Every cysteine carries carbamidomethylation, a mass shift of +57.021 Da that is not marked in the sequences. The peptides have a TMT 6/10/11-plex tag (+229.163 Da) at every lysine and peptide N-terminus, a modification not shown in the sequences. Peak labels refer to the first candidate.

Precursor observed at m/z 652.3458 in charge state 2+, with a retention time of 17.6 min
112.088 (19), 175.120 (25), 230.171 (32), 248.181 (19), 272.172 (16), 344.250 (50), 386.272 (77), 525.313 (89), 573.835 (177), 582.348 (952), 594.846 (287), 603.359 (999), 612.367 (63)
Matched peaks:
ion	m/z
y_1	175.120
y_2	272.172
b_1	386.272
b_3	612.367
precursor-H3PO4++	603.359
immonium R-NH3	112.088
intact tag	230.171
ID: RPES[Phospho]PRPR
Confidence: 99%
Molecular formula: C49[13C]4H92N18[15N]O17P
Matched intensity: 44%
Backbone bonds with an ion: 4 of 7
Measured neutral mass: 1302.677 Da
Order taken from the database: P2-E3, S4-R6

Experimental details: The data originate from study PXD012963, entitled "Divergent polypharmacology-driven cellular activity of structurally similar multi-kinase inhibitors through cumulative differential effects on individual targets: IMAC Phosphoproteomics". This one is from Homo sapiens. Sample details: strain: NCI-H1155; material: cells; health: lung cancer cell line; dose: 1 µM; time: 3 h; extract: IMAC phosphopeptide enrichment; tmt channels: DMSO vehicle, foretinib, cabozantinib (duplicates each). The proteins underwent trypsin digestion. Recorded on Q Exactive.